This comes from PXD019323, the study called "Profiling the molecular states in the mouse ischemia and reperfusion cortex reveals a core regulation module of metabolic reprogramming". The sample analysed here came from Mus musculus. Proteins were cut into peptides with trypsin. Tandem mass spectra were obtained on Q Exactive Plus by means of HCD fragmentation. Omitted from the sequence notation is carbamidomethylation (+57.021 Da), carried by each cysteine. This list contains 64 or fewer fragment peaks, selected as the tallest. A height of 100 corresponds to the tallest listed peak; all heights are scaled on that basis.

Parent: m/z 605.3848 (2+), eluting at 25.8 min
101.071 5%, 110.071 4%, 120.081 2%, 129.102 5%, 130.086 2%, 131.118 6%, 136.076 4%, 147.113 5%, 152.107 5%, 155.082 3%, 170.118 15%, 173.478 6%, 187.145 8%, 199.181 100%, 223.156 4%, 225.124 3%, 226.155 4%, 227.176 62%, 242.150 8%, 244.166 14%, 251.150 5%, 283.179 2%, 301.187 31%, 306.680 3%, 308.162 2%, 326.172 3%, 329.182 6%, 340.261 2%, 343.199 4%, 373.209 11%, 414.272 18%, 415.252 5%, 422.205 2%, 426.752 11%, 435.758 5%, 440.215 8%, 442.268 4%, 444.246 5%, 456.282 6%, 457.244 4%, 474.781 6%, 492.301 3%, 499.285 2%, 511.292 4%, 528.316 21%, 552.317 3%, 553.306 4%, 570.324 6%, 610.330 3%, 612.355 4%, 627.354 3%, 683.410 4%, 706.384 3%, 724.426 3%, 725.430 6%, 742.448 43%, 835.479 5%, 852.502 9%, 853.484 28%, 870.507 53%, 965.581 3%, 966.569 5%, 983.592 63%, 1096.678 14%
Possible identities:
#1 ILIQK[hydroxyisobutyryl]NLGPK (highly likely)
PTMs: hydroxyisobutyrylation on K5; Monoisotopic mass: 1208.7493 Da; Error: +4.8 ppm; Bonds covered: 9 of 9; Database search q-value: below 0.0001; Protein match: Alpha-adducin (Add1, Q9QYC0); Protein's organism: Mus musculus; Neutral mass: 1208.755 Da; Order not shown by the fragments: none
Annotation: 101.071 (Q immonium), 129.102 (y1-H2O), 130.086 (y1-NH3), 147.113 (y1), 155.082 (int GP), 199.181 (a2), 226.155 (y2-H2O), 227.176 (b2), 242.150 (int IQ), 244.166 (y2), 283.179 (y3-H2O), 301.187 (y3), 329.182 (int K[hydroxyisobutyryl]N), 340.261 (b3), 343.199 (int QK[hydroxyisobutyryl]), 414.272 (y4), 435.758 (y7^2), 442.268 (int K[hydroxyisobutyryl]NL), 456.282 (int IQK[hydroxyisobutyryl]), 457.244 (int QK[hydroxyisobutyryl]N), 492.301 (y8^2), 499.285 (int K[hydroxyisobutyryl]NLG), 511.292 (y5-NH3), 528.316 (y5), 570.324 (int IQK[hydroxyisobutyryl]N), 742.448 (y6), 853.484 (y7-NH3), 870.507 (y7), 966.569 (y8-NH3), 983.592 (y8), 1096.678 (y9)